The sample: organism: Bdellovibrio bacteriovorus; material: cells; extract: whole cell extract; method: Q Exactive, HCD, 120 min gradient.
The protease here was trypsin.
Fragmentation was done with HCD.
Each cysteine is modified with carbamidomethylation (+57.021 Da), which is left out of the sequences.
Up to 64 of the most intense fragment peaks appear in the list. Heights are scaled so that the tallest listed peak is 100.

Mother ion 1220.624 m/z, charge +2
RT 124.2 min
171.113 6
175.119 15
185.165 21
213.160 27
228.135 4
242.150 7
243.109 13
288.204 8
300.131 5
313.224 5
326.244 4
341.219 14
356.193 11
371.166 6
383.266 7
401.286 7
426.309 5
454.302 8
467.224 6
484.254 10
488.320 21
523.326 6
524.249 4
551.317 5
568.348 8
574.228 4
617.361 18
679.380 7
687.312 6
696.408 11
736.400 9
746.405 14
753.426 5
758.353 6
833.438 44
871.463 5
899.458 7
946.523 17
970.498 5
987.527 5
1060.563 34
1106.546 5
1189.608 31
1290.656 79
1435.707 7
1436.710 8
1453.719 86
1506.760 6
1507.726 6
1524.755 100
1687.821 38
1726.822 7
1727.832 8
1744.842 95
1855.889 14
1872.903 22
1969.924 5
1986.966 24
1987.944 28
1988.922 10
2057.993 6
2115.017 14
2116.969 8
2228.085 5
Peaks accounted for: 1524.755: y13 | 1744.842: y15 | 1453.719: y12 | 1290.656: y11 | 833.438: y7 | 1687.821: y14 | 1060.563: y9 | 1189.608: y10 | 213.160: b2 | 1872.903: y16 | 185.165: a2 | 488.320: y4 | 617.361: y5 | 946.523: y8 | 175.119: y1 | 1855.889: y16-17 | 2115.017: y19 | 746.405: y6 | 243.109: internal NQ | 696.408: b7 | 356.193: internal LGAN | 736.400: b8-17 | 1436.710: y12-18 M+1 | 288.204: y2 | 1727.832: y15-18 M+1 | 454.302: b5 | 568.348: b6 | 401.286: y3 | 1435.707: y12-18 | 899.458: b9-17 | 679.380: b7-17 | 1726.822: y15-18 | 383.266: b4 | 242.150: internal LGA | 2057.993: y18 | 1507.726: y13-17 | 371.166: internal GANQ | 171.113: internal LG | 970.498: b10-17 | 987.527: b10 | 1969.924: y17-17 | 300.131: internal NQG | 551.317: b6-17 | 753.426: b8 | 426.309: a5 | 2228.085: y20 | 326.244: b3 | 228.135: internal NL
Possible peptides:
- VILGANQGYAYTENLSEESLLR [very high]
Modified residues: none
Formula: C107H170N28O37
Explained intensity: 86%
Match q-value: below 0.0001
From protein: Peptidase (B9G79_13765, A0A1Z3NAW2)
Residues: 56-77
Taxon: Bdellovibrio bacteriovorus
Order not shown by the fragments: V1-I2